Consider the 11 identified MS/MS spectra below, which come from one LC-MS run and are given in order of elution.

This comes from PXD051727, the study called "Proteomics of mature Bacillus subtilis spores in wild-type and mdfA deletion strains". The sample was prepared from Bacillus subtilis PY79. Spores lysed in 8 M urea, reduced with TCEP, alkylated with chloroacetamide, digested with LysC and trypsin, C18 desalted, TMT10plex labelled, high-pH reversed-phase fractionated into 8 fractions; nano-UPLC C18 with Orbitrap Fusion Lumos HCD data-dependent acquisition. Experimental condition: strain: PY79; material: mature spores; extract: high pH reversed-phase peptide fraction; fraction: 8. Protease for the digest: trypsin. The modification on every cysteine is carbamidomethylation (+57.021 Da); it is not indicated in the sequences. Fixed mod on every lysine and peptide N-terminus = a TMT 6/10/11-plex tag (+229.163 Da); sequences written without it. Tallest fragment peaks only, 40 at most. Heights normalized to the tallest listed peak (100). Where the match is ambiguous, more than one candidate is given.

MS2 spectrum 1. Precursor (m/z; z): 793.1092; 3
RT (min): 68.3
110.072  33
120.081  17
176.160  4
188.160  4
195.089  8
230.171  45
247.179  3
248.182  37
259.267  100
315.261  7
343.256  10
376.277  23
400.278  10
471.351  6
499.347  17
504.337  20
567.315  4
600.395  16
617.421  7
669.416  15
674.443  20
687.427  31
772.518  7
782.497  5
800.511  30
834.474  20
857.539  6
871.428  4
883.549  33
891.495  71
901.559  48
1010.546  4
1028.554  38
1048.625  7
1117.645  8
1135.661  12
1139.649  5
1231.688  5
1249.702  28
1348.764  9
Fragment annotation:
- y_6+, 891.50
- b_7+, 901.56
- cleaved tag, 230.17
- y_7+, 1028.55
- b_7-H2O+, 883.55
- immonium H, 110.07
- b_5+, 687.43
- b_6+, 800.51
- b_10+, 1249.70
- y_1+, 376.28
- y_5+, 834.47
- y_2+, 504.34
- y_4+, 674.44
- immonium F, 120.08
- b_3+, 499.35
- b_4+, 600.40
- b_5-H2O+, 669.42
- b_9+, 1135.66
- b_1+, 343.26
- b_2+, 400.28
- b_11+, 1348.76
- b_9-H2O+, 1117.65
- int HG, 195.09
- a_6+, 772.52
- b_8+, 1048.63
- a_1+, 315.26
- y_3+, 617.42
- a_3+, 471.35
- b_6-H2O+, 782.50
- b_10-H2O+, 1231.69
Candidate: IGVTSLTFSNVHGCGLQK selected as M+1
Certainty: confident, 99%

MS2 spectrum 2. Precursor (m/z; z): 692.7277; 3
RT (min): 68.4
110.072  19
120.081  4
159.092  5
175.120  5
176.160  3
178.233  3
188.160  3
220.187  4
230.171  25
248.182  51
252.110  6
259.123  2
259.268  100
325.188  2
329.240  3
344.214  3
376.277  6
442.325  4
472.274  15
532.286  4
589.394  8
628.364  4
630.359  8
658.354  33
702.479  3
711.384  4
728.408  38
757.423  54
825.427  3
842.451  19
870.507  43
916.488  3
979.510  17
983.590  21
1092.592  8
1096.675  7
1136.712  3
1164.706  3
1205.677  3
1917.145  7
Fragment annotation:
- b_4+, 757.42
- b_5+, 870.51
- y_6+, 728.41
- b_3+, 658.35
- cleaved tag, 230.17
- b_6+, 983.59
- immonium H, 110.07
- y_7+, 842.45
- y_8+, 979.51
- b_2+, 472.27
- a_3+, 630.36
- y_9+, 1092.59
- b_7+, 1096.68
- int HN, 252.11
- y_1+, 175.12
- immonium W, 159.09
- y_4+, 532.29
- y_6-NH3+, 711.38
- y_7-NH3+, 825.43
- y_10+, 1205.68
- b_1+, 344.21
- int PVQ, 325.19
Candidate: NQWVIIIHNPVQTQR selected as M+1
Certainty: confident, 99%

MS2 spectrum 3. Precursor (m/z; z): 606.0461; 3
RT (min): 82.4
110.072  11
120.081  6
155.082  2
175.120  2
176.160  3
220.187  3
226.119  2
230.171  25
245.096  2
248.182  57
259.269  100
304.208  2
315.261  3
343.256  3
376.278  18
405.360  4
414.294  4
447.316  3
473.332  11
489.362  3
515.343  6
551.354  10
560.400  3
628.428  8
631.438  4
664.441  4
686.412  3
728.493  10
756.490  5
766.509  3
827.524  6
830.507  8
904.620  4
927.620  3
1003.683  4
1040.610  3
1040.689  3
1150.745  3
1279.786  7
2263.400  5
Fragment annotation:
- cleaved tag, 230.17
- y_1+, 376.28
- y_5+, 728.49
- b_4+, 628.43
- b_3+, 515.34
- b_6+, 827.52
- b_5+, 756.49
- y_4+, 631.44
- y_3+, 560.40
- y_2+, 489.36
- a_1+, 315.26
- b_1+, 343.26
Candidate: ITALQAM(+15.99)LPAALK selected as M+1
Certainty: confident, 98%

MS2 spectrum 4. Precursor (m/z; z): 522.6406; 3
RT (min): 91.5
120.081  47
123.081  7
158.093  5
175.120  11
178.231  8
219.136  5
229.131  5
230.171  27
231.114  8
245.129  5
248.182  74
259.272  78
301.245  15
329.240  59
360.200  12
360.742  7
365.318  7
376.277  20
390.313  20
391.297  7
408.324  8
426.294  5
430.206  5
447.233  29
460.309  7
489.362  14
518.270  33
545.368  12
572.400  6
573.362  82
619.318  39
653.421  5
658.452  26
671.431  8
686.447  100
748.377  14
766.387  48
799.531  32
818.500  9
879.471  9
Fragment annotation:
- b_4+, 686.45
- b_3+, 573.36
- b_1+, 329.24
- y_8+, 766.39
- immonium F, 120.08
- y_7+, 619.32
- y_6+, 518.27
- b_5+, 799.53
- y_5+, 447.23
- cleaved tag, 230.17
- a_4+, 658.45
- a_1+, 301.25
- y_8-H2O+, 748.38
- a_3+, 545.37
- y_4+, 360.20
- y_1+, 175.12
- y_9+, 879.47
- y_5-NH3+, 430.21
- b_2+, 426.29
- y_2-NH3+, 229.13
- int PF, 245.13
- y_1-NH3+, 158.09
Candidate: VPFIIFTASGGAR selected as M+1
Certainty: confident, 99%

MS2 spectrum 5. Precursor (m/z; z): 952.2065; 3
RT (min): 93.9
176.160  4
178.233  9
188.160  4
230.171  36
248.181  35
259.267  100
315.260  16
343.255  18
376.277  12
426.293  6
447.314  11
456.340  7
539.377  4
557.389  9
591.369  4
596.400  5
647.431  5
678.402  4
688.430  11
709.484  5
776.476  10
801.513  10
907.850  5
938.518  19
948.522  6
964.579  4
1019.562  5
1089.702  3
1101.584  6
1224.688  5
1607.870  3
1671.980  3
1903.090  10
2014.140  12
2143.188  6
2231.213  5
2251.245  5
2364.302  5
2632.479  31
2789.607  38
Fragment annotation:
- cleaved tag, 230.17
- b_1+, 343.26
- a_1+, 315.26
- y_1+, 376.28
- b_18-CH4SO+, 2014.14
- y_2+, 447.31
- y_5+, 776.48
- y_7+, 948.52
- b_2-CH4SO+, 426.29
- b_19-CH4SO+, 2143.19
- y_21+, 2364.30
- y_20+, 2251.25
- b_5-CH4SO+, 709.48
- y_4+, 647.43
- b_4-CH4SO+, 596.40
- y_8+, 1019.56
- b_3-CH4SO+, 539.38
- b_14-CH4SO+, 1671.98
Candidate: LM(+15.99)LGILAGRPFYSAVAGDESIAK selected as M+1
Certainty: fairly confident, 90%

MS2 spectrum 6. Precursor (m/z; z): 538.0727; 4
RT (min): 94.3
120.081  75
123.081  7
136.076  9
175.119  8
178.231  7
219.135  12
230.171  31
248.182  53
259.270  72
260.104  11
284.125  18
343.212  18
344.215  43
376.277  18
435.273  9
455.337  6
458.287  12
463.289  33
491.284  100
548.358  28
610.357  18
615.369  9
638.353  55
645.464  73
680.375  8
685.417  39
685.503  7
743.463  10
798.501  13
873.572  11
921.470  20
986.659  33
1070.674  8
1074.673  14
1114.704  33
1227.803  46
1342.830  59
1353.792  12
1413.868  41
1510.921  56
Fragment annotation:
- b_2+, 491.28
- immonium F, 120.08
- y_3+, 645.46
- y_9+, 1342.83
- y_11+, 1510.92
- b_3+, 638.35
- y_8+, 1227.80
- b_1+, 344.22
- y_10+, 1413.87
- y_6+, 986.66
- a_2+, 463.29
- cleaved tag, 230.17
- b_6+, 921.47
- int PAD, 284.13
- a_3+, 610.36
- y_1+, 376.28
- y_5+, 873.57
- y_4-NH3+, 743.46
Candidate: NFFPADLQLIDLRK selected as M+1
Certainty: confident, 99%

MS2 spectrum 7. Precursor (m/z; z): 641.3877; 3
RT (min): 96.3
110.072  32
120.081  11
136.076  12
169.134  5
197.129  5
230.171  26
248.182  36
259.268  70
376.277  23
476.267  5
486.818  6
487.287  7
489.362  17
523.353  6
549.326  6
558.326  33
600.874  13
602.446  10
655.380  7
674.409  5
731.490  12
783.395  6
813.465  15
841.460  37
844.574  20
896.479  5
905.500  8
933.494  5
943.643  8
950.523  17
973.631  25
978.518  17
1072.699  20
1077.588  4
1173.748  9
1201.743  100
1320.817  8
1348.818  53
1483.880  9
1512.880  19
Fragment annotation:
- b_5+, 841.46
- b_3+, 558.33
- immonium H, 110.07
- cleaved tag, 230.17
- y_1+, 376.28
- y_5+, 844.57
- y_2+, 489.36
- a_6+, 950.52
- b_6+, 978.52
- a_5+, 813.47
- y_4+, 731.49
- y_3+, 602.45
- y_6+, 943.64
- b_2+, 487.29
- b_4+, 655.38
- b_7+, 1077.59
Candidate: WAAPWHVIEIIK selected as M+1
Certainty: confident, 99%

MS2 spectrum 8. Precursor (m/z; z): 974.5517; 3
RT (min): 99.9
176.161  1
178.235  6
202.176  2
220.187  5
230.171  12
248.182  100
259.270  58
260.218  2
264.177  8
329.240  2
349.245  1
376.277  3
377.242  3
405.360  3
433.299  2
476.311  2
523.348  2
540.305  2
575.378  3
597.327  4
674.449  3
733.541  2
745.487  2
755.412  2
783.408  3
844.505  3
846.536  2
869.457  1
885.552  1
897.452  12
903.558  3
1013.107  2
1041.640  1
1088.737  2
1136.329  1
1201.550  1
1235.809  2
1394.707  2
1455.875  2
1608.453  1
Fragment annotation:
- cleaved tag, 230.17
- b_5+, 897.45
- b_3+, 597.33
- b_1+, 377.24
- b_4+, 783.41
- y_1+, 376.28
- a_4+, 755.41
- y_6+, 1235.81
- y_8+, 1455.88
- b_2+, 540.31
- y_2+, 733.54
- y_5+, 1088.74
- a_1+, 349.25
- a_5+, 869.46
Candidate: FYGWNPATLSVGYFQNIKK selected as M+1
Certainty: fairly confident, 90%

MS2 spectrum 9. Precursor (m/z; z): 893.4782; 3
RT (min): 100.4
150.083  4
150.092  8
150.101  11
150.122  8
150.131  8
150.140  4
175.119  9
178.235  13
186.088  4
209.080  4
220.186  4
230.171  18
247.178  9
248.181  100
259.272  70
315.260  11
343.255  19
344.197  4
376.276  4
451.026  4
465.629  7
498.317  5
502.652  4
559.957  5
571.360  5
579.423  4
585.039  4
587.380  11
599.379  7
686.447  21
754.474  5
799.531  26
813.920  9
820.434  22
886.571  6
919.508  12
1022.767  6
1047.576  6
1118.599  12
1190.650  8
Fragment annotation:
- b_5+, 799.53
- y_8+, 820.43
- b_4+, 686.45
- b_1+, 343.26
- cleaved tag, 230.17
- y_11+, 1118.60
- y_9+, 919.51
- b_3+, 587.38
- a_1+, 315.26
- y_1+, 175.12
- b_6+, 886.57
- int PFV, 344.20
Candidate: IPFVISCQGQEAAQVGAAFALDR selected as M+1
Certainty: fairly confident, 90%

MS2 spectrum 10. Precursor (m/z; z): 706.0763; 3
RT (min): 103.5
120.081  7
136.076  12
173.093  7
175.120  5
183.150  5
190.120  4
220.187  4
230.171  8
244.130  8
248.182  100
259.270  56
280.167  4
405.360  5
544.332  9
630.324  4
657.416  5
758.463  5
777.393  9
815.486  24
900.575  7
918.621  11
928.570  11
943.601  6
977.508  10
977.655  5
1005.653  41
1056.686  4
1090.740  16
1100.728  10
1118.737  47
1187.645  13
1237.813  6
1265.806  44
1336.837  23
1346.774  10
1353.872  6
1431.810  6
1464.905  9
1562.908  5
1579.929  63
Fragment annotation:
- b_6+, 815.49
- y_11+, 1187.65
- b_7+, 928.57
- y_9+, 977.51
- b_3+, 544.33
- y_7+, 777.39
- cleaved tag, 230.17
- a_7+, 900.58
- immonium F, 120.08
- b_5+, 758.46
- b_4+, 657.42
- y_1+, 175.12
- y_6+, 630.32
Candidate: VSQLTGIPLSIFSVGPDR selected as M+1
Certainty: confident, 99%

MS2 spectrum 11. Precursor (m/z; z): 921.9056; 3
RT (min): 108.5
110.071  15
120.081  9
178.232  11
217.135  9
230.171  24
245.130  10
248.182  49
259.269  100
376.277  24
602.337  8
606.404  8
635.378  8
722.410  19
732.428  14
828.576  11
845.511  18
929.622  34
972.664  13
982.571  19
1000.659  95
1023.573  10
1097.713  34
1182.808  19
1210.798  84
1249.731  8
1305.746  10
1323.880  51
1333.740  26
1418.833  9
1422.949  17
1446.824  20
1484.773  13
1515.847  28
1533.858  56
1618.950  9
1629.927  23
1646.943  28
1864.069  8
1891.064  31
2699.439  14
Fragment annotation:
- b_6+, 1000.66
- b_8+, 1210.80
- b_9+, 1323.88
- b_5+, 929.62
- b_7+, 1097.71
- cleaved tag, 230.17
- y_1+, 376.28
- a_8+, 1182.81
- y_4+, 722.41
- b_10+, 1422.95
- a_6+, 972.66
- b_4+, 828.58
- y_7+, 1023.57
- immonium F, 120.08
- y_3+, 635.38
Candidate: KAGITAPILVLGFTSLSCVK selected as M+1
Certainty: confident, 99%